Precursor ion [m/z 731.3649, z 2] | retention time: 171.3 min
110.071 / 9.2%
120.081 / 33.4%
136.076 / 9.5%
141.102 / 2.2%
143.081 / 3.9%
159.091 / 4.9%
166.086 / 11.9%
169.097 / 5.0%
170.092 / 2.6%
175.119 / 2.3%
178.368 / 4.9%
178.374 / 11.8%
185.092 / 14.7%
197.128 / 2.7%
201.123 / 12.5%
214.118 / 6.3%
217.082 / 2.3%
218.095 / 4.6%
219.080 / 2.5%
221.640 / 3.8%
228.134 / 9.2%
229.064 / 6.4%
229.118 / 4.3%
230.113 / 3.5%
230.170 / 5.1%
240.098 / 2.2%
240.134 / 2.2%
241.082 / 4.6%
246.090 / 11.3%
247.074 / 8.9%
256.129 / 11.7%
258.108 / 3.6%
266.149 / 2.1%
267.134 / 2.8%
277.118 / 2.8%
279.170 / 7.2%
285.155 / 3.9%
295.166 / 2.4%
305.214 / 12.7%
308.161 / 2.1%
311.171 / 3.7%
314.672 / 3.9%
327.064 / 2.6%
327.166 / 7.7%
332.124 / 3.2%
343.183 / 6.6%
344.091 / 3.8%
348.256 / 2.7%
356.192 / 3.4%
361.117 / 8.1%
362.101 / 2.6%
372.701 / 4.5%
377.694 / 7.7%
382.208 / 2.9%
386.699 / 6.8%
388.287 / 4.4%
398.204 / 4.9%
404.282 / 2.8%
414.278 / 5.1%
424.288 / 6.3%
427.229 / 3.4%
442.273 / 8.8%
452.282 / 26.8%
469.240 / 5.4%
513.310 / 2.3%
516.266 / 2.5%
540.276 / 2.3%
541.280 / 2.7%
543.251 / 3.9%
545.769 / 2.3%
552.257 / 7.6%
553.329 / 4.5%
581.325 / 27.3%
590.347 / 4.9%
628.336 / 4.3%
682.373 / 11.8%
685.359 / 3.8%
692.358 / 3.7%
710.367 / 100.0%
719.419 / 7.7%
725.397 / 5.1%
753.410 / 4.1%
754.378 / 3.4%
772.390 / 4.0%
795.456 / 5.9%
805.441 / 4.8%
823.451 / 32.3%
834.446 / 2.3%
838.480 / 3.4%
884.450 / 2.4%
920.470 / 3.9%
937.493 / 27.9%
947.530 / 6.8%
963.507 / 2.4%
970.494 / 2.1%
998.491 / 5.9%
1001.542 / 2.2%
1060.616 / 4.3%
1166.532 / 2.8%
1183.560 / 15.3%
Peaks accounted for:
- y1, 166.086
- y2, 279.170
- b1, 452.282
- b2, 581.325
- b3, 710.367
- b4, 823.451
- b5, 937.493
- b7, 1183.560
- b3-H2O, 692.358
- b4-H2O, 805.441
- b5-NH3, 920.470
- b7-NH3, 1166.532
- a1, 424.288
- a2, 553.329
- a3, 682.373
- a4, 795.456
- internal DL-CO, 201.123
- internal NM-CO, 218.095
- internal MD-CO, 219.080
- internal LN, 228.134
- internal DL, 229.118
- internal NM, 246.090
- internal MD, 247.074
- internal NMD, 361.117
- imm(F), 120.081
- cleaved tag, 305.214
Call: (tmtpro)-FEELNMDLF - 0.99
Formula: C61[13C]7H101N11[15N]2O20S | Precursor mass error: -2.0 ppm | Share of listed intensity explained: 55% | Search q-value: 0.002 | Source protein: Endoplasmic reticulum chaperone BiP (Hspa5, P20029) | Protein positions: 328-336 | Taxon: Mus musculus | Measured neutral mass: 1460.715 Da

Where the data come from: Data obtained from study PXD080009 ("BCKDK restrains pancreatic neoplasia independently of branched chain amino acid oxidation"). Taxonomy: Mus musculus. The sample: material: pancreas tissue; extract: phosphopeptide enrichment (Fe-NTA). The proteins underwent trypsin digestion. Acquired on Orbitrap Fusion Lumos with HCD.